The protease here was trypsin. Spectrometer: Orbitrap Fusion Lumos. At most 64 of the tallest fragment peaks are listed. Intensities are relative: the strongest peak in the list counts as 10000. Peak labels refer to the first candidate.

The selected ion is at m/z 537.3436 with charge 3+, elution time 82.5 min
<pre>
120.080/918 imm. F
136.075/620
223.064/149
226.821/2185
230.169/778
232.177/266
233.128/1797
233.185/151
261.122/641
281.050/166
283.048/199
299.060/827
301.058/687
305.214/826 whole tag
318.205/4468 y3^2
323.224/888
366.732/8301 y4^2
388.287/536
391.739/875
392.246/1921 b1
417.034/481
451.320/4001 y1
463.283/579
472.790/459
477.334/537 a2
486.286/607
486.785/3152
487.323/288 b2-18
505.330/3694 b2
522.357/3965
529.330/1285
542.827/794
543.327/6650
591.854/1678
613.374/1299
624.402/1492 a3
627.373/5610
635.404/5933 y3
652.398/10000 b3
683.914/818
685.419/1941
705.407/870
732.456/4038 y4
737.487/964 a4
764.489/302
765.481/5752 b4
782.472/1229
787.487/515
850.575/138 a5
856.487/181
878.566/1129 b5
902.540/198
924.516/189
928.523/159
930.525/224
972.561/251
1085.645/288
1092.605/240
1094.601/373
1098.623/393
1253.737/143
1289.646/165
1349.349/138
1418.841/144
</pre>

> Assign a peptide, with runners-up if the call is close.
1. (tmtpro)-SIFILPPSK(tmtpro): firm

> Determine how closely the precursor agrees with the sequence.
-0.6 ppm, based on a calculated m/z of 537.3439.

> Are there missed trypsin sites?
None were missed.